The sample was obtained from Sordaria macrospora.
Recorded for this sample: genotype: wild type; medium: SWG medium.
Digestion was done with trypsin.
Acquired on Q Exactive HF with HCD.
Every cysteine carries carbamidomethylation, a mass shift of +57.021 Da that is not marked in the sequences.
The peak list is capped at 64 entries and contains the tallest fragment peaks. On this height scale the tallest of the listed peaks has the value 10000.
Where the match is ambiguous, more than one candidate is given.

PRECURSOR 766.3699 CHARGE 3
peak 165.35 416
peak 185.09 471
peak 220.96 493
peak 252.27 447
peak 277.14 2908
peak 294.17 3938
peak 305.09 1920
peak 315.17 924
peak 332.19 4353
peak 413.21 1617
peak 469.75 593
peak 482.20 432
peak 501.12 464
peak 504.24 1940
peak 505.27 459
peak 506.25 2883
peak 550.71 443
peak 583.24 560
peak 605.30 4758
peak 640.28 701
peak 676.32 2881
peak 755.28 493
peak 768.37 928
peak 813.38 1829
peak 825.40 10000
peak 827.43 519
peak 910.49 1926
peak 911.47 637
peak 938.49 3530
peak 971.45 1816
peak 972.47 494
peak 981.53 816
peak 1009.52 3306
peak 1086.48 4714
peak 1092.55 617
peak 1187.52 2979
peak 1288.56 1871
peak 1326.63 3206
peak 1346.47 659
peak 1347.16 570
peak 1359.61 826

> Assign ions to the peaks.
277.14 -> b2-NH3 | 294.17 -> b2 | 315.17 -> y3-NH3 | 332.19 -> y3 | 413.21 -> b7^2 | 469.75 -> b8^2 | 504.24 -> y5 | 505.27 -> b9^2 | 506.25 -> b4 | 605.30 -> y6 | 676.32 -> y7 | 768.37 -> b6 | 813.38 -> y8 | 825.40 -> b7 | 910.49 -> a8 | 938.49 -> b8 | 971.45 -> y10 | 981.53 -> a9 | 1009.52 -> b9 | 1086.48 -> y11 | 1092.55 -> b10-H2O | 1187.52 -> y12 | 1288.56 -> y13 | 1326.63 -> b12 | 1359.61 -> y14

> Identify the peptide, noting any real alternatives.
HRPDVYGLATTN[+0.9840]GTHATGDGQK
Confidence: confident

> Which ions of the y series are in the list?
y3, y5, y6, y7, y8, y10, y11, y12, y13 and y14.

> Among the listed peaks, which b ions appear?
b2, b4, b6, b7, b8, b9 and b12.

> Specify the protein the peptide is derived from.
fumarate reductase (NADH) (SMACR_05782, A0A8S8ZKZ3), residues 209 to 230.